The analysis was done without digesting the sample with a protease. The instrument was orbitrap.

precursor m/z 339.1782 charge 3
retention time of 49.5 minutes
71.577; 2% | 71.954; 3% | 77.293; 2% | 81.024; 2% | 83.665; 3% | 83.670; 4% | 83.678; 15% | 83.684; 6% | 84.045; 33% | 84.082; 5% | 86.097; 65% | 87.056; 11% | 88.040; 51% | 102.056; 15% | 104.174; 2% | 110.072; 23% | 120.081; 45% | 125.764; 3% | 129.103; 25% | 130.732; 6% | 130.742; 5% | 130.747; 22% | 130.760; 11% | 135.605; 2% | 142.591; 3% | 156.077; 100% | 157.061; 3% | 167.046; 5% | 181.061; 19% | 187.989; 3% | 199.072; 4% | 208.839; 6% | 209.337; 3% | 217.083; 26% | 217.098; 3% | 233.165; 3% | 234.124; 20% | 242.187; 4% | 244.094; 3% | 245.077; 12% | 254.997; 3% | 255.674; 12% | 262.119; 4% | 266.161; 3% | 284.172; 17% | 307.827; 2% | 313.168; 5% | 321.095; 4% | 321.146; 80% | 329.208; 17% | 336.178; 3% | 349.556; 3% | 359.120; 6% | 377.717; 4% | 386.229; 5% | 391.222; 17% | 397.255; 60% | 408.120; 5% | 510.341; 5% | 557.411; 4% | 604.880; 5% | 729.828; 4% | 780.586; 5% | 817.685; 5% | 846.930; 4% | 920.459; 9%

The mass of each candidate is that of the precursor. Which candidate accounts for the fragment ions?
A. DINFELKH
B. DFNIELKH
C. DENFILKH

C fits best.

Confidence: confident, 99%
Fragment assignments: 156.077: y1, 284.172: y2, 142.591: y2++, 397.255: y3, 510.341: y4, 255.674: y4++, 329.208: y5++, 386.229: y6++, 245.077: b2, 359.120: b3, 266.161: y2-H2O, 377.717: y6-NH3++, 88.040: a1, 217.083: a2, 234.124: int NF-CO, 242.187: int LK, 244.094: int EN, 262.119: int NF, 84.045: Imm-E-H2O, 84.082: Imm-K-NH3, 86.097: Imm-L/I, 87.056: Imm-N, 102.056: Imm-E, 110.072: Imm-H, 120.081: Imm-F